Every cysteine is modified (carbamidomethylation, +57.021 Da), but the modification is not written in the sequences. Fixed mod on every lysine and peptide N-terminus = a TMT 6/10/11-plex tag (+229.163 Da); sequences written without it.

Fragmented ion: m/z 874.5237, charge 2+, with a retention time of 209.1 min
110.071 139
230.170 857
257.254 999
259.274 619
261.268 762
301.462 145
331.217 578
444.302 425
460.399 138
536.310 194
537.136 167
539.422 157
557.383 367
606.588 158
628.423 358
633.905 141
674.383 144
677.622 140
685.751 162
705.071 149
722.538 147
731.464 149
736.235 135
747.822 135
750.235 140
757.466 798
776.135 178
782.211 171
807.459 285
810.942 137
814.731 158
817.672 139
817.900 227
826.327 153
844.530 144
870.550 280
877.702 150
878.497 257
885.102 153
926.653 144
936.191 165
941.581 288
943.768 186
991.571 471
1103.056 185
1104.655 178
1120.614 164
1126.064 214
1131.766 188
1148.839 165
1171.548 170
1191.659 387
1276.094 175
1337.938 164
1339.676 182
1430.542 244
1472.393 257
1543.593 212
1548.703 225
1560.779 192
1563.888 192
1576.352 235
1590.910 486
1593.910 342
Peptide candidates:
1) TILAEIAASLCK	99%
Molecular formula: C72[13C]8H140N16[15N]2O22S; Theoretical neutral mass: 1747.0319 Da; Precursor mass error: +0.5 ppm; Intensity explained: 35%; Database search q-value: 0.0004; Protein match: Uncharacterized protein (MGAL_10B005637, A0A8B6FYG0); Position in protein: 617-628; Neutral mass: 1747.033 Da
Annotation: intact tag at 230.170, b5 at 757.466, b1 at 331.217, y7 at 991.571, b2 at 444.302, y9 at 1191.659, b3 at 557.383, b4 at 628.423, b7 at 941.581, y5 at 807.459, b6 at 870.550, y6 at 878.497, y2 at 536.310, y8 at 1120.614

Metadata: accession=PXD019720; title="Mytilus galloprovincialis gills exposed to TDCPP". The sample was prepared from Mytilus galloprovincialis. Conditions of this sample: run type: fraction series; material: gills; mixed conditions: control, solvent control (acetone) and TDCPP 10 µg/L at 7 and 28 days; extract: high pH reversed-phase peptide fraction; fraction: fraction 8. Protease: trypsin. The data come from LTQ Orbitrap Elite.